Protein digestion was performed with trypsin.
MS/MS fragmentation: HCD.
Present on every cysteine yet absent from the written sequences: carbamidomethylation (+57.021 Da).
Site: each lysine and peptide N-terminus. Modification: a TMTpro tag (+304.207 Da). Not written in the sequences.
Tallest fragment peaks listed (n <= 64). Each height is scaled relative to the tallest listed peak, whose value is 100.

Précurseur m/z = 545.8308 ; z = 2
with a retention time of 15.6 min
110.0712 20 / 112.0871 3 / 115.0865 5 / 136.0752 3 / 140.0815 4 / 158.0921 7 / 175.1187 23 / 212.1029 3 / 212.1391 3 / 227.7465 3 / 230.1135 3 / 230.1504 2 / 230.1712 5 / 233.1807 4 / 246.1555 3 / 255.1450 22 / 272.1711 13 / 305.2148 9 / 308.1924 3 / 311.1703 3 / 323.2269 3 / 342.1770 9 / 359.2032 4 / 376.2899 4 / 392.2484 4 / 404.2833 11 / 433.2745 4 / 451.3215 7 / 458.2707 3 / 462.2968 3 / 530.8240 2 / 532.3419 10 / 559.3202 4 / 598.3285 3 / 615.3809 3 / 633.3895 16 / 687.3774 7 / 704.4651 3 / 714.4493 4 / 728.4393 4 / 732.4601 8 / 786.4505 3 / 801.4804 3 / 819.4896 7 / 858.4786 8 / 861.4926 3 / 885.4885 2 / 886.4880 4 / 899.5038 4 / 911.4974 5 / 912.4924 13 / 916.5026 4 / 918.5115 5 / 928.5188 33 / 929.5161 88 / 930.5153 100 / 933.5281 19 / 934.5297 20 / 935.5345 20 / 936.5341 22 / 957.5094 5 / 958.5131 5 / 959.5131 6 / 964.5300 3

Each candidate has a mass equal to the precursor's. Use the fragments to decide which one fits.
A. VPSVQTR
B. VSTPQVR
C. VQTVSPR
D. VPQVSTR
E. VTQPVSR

Selected: C, VQTVSPR.

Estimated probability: 99%
Peak labels:
112.0871  immonium R-NH3
158.0921  y1-NH3
175.1187  y1
255.1450  y2-NH3
272.1711  y2
305.2148  tag ion
342.1770  y3-NH3
359.2032  y3
376.2899  a1
404.2833  b1
458.2707  y4
532.3419  b2
559.3202  y5
615.3809  b3-H2O
633.3895  b3
687.3774  y6
704.4651  a4
714.4493  b4-H2O
732.4601  b4
801.4804  b5-H2O
819.4896  b5